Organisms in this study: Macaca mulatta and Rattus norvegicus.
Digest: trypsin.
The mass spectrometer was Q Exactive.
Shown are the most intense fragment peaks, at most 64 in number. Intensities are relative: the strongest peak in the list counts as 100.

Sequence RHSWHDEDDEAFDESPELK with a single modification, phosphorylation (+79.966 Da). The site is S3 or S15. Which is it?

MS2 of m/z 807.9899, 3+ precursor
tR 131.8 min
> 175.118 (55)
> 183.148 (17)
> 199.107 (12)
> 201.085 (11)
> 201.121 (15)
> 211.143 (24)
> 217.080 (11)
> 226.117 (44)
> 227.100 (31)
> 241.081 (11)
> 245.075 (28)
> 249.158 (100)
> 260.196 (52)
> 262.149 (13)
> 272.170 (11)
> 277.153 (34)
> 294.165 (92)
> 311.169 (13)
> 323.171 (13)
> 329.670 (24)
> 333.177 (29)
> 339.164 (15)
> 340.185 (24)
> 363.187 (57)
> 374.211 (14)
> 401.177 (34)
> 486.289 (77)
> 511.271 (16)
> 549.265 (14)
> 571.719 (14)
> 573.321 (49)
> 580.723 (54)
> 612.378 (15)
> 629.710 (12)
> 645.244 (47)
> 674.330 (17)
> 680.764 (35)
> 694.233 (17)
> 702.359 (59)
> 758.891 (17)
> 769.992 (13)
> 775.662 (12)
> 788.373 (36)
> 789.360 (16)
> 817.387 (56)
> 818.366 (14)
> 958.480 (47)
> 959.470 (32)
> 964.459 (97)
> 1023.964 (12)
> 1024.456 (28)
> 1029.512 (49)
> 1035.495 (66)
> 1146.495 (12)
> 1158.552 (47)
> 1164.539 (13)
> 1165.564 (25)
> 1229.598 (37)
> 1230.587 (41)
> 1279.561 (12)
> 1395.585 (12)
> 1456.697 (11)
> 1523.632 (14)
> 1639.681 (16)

Evidence: y6 at 702.359, y8 at 964.459 and y9 at 1035.495. Fits S3. Does not fit S15. The modified residue is S3: RHS[Phospho]WHDEDDEAFDESPELK.

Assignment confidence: firm
Explained peaks:
199.107 int PE-CO
201.085 int EA
217.080 int ES
227.100 int PE
245.075 int DE
260.196 y2
294.165 b2
340.185 int PEL
363.187 b3-H3PO4
401.177 b6-H3PO4(2+)
486.289 y4
549.265 b4-H3PO4
573.321 y5
580.723 b9-H3PO4(2+)
629.710 b9(2+)
645.244 b10-H3PO4(2+)
680.764 b11-H3PO4(2+)
694.233 b10(2+)
702.359 y6
817.387 y7
964.459 y8
1035.495 y9
1164.539 y10
1279.561 y11
1523.632 y13